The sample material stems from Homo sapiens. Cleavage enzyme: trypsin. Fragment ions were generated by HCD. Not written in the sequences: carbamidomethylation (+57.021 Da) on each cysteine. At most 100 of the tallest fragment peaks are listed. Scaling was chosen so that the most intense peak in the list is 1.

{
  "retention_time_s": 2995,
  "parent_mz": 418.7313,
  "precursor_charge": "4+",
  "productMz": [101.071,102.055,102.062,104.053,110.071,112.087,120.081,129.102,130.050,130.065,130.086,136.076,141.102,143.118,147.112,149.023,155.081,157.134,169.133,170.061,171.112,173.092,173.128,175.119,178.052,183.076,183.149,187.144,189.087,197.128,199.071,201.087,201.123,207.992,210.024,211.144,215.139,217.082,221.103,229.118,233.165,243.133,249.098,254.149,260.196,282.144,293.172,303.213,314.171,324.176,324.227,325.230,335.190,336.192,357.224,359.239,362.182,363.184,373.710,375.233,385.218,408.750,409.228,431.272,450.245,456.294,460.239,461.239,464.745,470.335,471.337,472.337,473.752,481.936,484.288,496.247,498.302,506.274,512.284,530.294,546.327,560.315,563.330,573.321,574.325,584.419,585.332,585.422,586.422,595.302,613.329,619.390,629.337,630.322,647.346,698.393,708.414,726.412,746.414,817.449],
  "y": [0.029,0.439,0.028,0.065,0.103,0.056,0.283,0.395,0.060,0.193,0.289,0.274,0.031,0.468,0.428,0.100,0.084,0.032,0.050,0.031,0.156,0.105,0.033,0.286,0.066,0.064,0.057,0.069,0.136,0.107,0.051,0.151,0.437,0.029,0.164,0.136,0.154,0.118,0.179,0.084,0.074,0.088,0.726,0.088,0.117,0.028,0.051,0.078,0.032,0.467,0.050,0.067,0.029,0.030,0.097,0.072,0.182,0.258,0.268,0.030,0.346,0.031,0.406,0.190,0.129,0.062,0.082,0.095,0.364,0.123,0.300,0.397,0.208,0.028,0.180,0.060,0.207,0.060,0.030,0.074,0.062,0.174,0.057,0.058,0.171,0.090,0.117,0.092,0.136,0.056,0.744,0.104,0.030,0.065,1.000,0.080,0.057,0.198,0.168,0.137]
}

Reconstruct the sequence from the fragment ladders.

The neutral mass is 1670.896 Da for the 4+ precursor at m/z 418.7313.

We read the y series from the C-terminus, starting from water plus a proton (19.018):
y1 175.119: +156.101 = R
y2 303.213: +128.094 = K
y3 431.272: +128.059 = Q
y4 560.315: +129.043 = E
y5 647.346: +87.031 = S
y6 746.414: +99.068 = V
y7 817.449: +71.035 = A
What is left from the last y ion to MH+: 854.45 = a gap, left open

b ions read from the N-terminal end; the starting point is a proton (1.007):
b2 229.118: +228.111 = a mass that would fit D + L/I, or E + V, or M + P
b3 385.218: +156.100 = R
b4 484.288: +99.070 = V
b5 613.329: +129.041 = E
b6 726.412: +113.083 = L/I

Given the precursor mass, the b ion at 726.412 and the y ion at 817.449 break bonds that are 129.05 apart: E

From these steps alone: <228.111>RVELEAVSEQKR. Any L could be I.

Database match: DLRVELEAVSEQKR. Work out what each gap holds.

DL weighs 228.111, for the gap of 228.111.
The peptide's calculated mass is 1670.895 Da.

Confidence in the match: 99%
Fragment annotation: Imm-Q = 101.071 | Imm-E = 102.055 | Imm-R-NH3 = 112.087 | y(1) = 175.119 | a(2) = 201.123 | b(2) = 229.118 | y(2) = 303.213 | internal LEA = 314.171 | y(5)++ = 324.176 | a(3) = 357.224 | y(6)++ = 373.710 | b(3) = 385.218 | y(7)++ = 409.228 | y(3) = 431.272 | a(4) = 456.294 | y(8)-H2O++ = 464.745 | y(8)++ = 473.752 | y(12)+++ = 481.936 | b(4) = 484.288 | internal LRVE = 498.302 | y(9)++ = 530.294 | y(4) = 560.315 | a(5) = 585.332 | b(5) = 613.329 | y(5)-H2O = 629.337 | y(5)-NH3 = 630.322 | y(5) = 647.346 | b(6) = 726.412 | y(6) = 746.414 | y(7) = 817.449